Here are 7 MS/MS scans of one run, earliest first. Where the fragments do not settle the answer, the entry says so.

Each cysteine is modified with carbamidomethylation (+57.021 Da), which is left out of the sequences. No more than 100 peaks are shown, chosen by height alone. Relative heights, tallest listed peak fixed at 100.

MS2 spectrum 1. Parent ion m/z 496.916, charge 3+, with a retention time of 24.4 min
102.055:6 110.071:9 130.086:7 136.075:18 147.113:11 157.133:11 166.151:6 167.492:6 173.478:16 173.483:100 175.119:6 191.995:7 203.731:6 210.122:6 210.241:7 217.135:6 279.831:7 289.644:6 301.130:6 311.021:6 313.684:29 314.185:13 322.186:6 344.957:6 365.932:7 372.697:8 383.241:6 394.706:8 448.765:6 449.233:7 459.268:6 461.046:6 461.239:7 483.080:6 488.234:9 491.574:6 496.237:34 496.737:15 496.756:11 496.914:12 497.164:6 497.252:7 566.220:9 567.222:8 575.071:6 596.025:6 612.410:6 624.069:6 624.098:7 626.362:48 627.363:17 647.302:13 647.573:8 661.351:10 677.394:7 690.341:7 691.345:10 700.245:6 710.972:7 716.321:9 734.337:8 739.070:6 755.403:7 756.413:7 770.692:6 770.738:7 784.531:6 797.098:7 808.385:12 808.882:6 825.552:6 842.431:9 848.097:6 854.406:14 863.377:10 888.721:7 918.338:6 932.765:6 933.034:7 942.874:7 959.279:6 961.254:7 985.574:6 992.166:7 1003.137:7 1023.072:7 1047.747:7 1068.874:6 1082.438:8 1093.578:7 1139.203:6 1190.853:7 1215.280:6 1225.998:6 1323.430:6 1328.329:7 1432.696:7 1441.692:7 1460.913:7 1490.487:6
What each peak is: 147.113 y1 +K, 626.362 y5, 313.684 y5 2+, 755.403 y6 +E, 842.431 y7 +S, 647.302 b5, 734.337 b6 +S, 863.377 b7 +E, 130.086 y1-NH3, 383.241 y3-NH3, 716.321 b6-H2O, 496.914 precursor 3+, 102.055 imm E, 136.075 imm Y, 314.185 y5 2+ isotope, 497.252 precursor 3+ isotope, 627.363 y5 isotope
Peptide: KEEPYSEPERPK (confidence 90%)
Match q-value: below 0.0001
Protein match: UBX domain-containing protein (CHLRE_01g034451v5, A0A2K3E6Y7)
Residues whose order the peaks leave open: K1-Y5, P8-P11

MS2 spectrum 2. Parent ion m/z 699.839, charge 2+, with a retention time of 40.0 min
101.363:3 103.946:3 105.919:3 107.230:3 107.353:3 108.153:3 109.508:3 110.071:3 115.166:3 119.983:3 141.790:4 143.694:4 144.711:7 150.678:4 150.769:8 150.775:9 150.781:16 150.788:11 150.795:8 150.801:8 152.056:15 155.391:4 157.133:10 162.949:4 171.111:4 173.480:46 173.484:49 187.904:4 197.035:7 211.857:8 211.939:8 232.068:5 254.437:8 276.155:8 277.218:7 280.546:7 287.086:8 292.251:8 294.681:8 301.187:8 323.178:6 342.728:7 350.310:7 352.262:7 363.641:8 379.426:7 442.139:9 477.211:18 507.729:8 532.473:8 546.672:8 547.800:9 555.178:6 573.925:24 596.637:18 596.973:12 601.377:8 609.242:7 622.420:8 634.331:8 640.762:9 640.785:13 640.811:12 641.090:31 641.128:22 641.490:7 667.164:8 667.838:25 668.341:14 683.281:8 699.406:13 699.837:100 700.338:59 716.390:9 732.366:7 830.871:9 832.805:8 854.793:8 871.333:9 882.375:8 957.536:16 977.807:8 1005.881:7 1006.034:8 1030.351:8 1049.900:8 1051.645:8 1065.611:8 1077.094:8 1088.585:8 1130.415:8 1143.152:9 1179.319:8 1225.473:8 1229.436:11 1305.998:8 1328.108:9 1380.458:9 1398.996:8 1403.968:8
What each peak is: 276.155 y2 +EK, 323.178 y6 2+, 716.390 y7 +A, 957.536 y10 +AAV, 547.800 y11 2+ +H, 442.139 b3 +[Acetyl]-M[Oxidation]DH, 683.281 b6 +AAV, 882.375 b8 +AQ, 477.211 b9 2+ +A, 667.838 precursor-CH4SO 2+, 699.837 precursor 2+, 110.071 imm H, 668.341 precursor-CH4SO 2+ isotope, 700.338 precursor 2+ isotope
Peptide: [Acetyl]-M[Oxidation]DHAAVAQAAVEK (confidence 90%)
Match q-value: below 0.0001
Protein match: Vacuolar protein 8 (CHLRE_01g032000v5, A0A2K3E6S2)
Residues whose order the peaks leave open: M1-D2, A4-V6, A10-V11, E12-K13

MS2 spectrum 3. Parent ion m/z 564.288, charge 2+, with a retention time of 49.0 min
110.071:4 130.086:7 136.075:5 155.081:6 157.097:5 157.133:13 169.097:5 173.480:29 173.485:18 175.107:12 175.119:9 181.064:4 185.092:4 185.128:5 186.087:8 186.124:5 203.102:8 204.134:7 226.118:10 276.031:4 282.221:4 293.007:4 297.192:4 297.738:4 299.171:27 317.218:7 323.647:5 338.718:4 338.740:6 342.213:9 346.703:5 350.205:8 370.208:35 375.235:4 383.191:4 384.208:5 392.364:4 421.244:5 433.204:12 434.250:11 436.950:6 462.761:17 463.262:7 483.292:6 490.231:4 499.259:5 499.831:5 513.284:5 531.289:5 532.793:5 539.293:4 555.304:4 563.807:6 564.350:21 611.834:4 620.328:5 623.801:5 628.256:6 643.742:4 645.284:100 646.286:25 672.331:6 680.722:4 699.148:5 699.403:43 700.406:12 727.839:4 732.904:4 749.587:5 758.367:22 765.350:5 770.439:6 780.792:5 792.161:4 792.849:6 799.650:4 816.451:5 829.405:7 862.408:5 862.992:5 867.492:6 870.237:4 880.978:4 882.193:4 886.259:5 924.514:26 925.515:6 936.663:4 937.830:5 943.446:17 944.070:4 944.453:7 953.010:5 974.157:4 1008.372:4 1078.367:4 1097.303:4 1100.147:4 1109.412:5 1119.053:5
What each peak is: 175.119 y1 +R, 433.204 y3 +EE, 645.284 y5 +PD, 758.367 y6 +I, 829.405 y7 +A, 943.446 y8 +N, 185.128 b2 +AL, 299.171 b3 +N, 370.208 b4 +A, 483.292 b5 +I, 628.256 y5-NH3, 157.133 a2, 342.213 a4, 646.286 y5 isotope, 944.453 y8 isotope
Peptide: ALNAIPDEER (confidence 99%)
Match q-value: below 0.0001
Protein match: Uncharacterized protein (CHLRE_06g278169v5, A8J927)
Residues whose order the peaks leave open: A1-L2, P6-D7

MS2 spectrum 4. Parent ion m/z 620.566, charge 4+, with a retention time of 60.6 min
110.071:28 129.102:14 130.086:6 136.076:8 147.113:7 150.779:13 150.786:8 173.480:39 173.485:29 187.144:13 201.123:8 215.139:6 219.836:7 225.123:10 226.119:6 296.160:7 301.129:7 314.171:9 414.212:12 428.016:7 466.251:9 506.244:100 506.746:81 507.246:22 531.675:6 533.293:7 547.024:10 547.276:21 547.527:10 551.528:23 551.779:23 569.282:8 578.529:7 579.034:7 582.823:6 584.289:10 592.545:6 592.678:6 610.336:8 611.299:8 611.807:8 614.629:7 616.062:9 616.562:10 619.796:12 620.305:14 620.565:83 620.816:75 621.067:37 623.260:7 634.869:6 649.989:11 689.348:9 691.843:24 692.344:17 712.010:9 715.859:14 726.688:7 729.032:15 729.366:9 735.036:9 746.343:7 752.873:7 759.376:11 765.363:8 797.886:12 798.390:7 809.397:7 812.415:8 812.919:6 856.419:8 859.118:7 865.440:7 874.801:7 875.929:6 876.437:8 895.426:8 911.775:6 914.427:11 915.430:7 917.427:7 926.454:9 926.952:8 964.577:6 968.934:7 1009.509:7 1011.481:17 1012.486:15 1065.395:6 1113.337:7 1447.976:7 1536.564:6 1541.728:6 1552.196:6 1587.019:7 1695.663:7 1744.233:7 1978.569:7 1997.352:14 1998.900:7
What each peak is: 147.113 y1 +K, 533.293 y5, 856.419 y8 +GHE, 797.886 y14 2+, 875.929 y16 2+ +GV, 584.289 y16 3+, 926.454 y17 2+ +T, 689.348 y19 3+ +TL, 735.036 y20 3+ +H, 551.528 y20 4+, 414.212 b3 +LYH, 812.415 b14 2+, 129.102 y1-H2O, 130.086 y1-NH3, 610.336 b5-H2O, 616.062 precursor-H2O 4+, 620.565 precursor 4+, 110.071 imm H, 136.076 imm Y, 551.779 y20 4+ isotope, 620.816 precursor 4+ isotope, 621.067 precursor 4+ 2nd isotope, 798.390 y14 2+ isotope, 812.919 b14 2+ isotope, 876.437 y16 2+ isotope, 926.952 y17 2+ isotope
Peptide: LYHTLTGVCQHTLVGHEGEISK (confidence 90%)
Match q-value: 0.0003
Residues whose order the peaks leave open: L1-Y2, T4-L5, G7-V8, C9-V14, G15-E17, G18-S21

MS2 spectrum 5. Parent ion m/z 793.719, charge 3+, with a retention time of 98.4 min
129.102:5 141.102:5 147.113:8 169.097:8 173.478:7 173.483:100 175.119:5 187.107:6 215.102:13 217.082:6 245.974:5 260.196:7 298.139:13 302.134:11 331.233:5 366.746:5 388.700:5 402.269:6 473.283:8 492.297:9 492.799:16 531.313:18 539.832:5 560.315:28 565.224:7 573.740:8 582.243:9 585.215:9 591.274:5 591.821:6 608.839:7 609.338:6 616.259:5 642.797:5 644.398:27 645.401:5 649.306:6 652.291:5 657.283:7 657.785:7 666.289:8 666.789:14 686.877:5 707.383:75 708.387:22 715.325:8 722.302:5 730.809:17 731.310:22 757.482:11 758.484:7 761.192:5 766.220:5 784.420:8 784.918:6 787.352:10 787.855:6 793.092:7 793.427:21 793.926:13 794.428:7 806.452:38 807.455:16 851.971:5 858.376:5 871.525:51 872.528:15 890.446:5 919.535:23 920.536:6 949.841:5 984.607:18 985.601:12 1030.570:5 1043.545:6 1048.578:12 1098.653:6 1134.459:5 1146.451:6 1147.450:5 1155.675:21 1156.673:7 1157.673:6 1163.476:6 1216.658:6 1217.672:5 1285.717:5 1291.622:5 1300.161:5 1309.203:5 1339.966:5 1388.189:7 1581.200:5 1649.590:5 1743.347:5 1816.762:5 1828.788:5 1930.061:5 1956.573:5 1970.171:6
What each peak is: 175.119 y1 +R, 473.283 y4 +GQL, 560.315 y5 +S, 707.383 y6 +F, 806.452 y7 +V, 919.535 y8 +L, 1048.578 y9 +E, 1216.658 y11 +PA, 608.839 y11 2+, 858.376 b7, 1163.476 b10 +M[Oxidation]TG, 582.243 b10 2+, 666.289 b12 2+ +PA, 730.809 b13 2+ +E, 787.352 b14 2+ +L, 1030.570 y9-H2O, 1146.451 b10-NH3, 657.283 b12-H2O 2+, 722.302 b13-NH3 2+, 298.139 internal-PAE, 609.338 y11 2+ isotope, 657.785 b12-H2O 2+ isotope, 708.387 y6 isotope, 731.310 b13 2+ isotope, 787.855 b14 2+ isotope, 807.455 y7 isotope, 920.536 y8 isotope, 1147.450 b10-NH3 isotope
Peptide: QSDNHIYM[Oxidation]TGPAELVFSGQLR (confidence 90%)
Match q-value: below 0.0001
Protein match: diaminopimelate epimerase (CHLRE_05g237400v5, A0A2K3DT07)
Residues whose order the peaks leave open: Q1-Y7, M8-G10, P11-A12, G18-L20

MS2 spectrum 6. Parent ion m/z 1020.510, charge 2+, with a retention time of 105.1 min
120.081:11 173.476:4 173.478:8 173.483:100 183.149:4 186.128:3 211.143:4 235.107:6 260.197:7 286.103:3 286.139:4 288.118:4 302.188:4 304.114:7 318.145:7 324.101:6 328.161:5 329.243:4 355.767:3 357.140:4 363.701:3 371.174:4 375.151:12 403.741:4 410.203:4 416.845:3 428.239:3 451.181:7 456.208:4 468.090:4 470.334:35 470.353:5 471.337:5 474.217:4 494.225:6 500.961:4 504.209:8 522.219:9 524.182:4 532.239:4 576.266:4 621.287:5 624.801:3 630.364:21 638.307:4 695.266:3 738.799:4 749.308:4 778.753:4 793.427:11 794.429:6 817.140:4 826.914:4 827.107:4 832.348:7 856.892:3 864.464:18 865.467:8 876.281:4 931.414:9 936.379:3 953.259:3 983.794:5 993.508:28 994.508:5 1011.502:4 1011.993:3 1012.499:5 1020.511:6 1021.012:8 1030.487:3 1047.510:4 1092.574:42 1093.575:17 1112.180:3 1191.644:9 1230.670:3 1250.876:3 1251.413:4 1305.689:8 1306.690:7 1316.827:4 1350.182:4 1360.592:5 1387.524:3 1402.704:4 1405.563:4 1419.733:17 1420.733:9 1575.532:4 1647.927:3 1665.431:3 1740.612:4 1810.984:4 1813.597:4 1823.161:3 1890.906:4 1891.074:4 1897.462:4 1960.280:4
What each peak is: 260.197 y2 +IK, 470.334 y4 +PI, 630.364 y5 +C, 793.427 y6 +Y, 864.464 y7 +A, 993.508 y8 +E, 1092.574 y9 +V, 1191.644 y10 +V, 1305.689 y11 +N, 1419.733 y12 +N, 235.107 b2 +FS, 451.181 b4 +TD, 522.219 b5 +A, 621.287 b6 +V, 1047.510 b10, 1402.704 y12-NH3, 318.145 b3-H2O, 504.209 b5-H2O, 832.348 b8-NH3, 931.414 b9-NH3, 1030.487 b10-NH3, 494.225 a5, 1011.502 precursor-H2O 2+, 1020.511 precursor 2+, 183.149 internal-PI-CO, 211.143 internal-PI, 286.103 internal-STD-H2O, 286.139 internal-DAV, 288.118 internal-TDA, 304.114 internal-STD, 324.101 internal-YC, 328.161 internal-VNN, 371.174 internal-CPI, 375.151 internal-STDA, 524.182 internal-EAYC, 120.081 imm F, 471.337 y4 isotope, 794.429 y6 isotope, 865.467 y7 isotope, 994.508 y8 isotope, 1021.012 precursor 2+ isotope, 1093.575 y9 isotope, 1306.690 y11 isotope, 1420.733 y12 isotope
Peptide: FSTDAVNNVVEAYCPIIK (confidence 99%)
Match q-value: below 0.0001
Residues whose order the peaks leave open: F1-S2, T3-D4, P15-I16, I17-K18

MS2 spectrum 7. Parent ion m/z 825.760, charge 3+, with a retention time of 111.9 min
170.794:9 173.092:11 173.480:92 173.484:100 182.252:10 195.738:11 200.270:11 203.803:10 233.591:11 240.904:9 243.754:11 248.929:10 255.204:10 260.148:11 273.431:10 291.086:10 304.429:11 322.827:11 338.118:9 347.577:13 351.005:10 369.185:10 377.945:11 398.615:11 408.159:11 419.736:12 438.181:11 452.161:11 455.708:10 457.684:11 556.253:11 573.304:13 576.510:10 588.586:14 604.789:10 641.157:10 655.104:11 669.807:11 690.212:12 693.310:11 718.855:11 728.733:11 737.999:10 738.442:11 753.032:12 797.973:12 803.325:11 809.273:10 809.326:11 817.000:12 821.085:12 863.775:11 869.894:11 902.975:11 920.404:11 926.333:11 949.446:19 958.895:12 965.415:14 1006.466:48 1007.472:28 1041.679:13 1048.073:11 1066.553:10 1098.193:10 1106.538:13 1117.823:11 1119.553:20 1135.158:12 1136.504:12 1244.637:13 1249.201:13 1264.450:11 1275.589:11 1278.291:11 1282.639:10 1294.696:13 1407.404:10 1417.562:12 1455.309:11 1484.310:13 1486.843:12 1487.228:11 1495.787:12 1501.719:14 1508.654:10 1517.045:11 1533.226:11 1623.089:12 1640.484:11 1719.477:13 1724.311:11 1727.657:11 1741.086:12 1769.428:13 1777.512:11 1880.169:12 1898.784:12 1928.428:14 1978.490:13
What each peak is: 949.446 y9, 1006.466 y10 +G, 1119.553 y11 +L, 173.092 b2 +TA, 1007.472 y10 isotope
Peptide: TAALLEASVVCGAILGGADESTIEK (confidence 60%)

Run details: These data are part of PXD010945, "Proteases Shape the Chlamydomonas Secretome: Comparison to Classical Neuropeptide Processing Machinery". This one is from Chlamydomonas reinhardtii. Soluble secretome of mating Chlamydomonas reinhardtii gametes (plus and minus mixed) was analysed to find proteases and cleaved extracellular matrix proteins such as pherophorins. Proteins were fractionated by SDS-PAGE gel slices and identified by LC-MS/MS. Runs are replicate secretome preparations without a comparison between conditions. The sample: material: soluble secretome of mating gametes; extract: SDS-PAGE gel slice, tryptic digest. Enzyme used for proteolysis: trypsin. How were the spectra acquired? On Orbitrap Fusion, using HCD.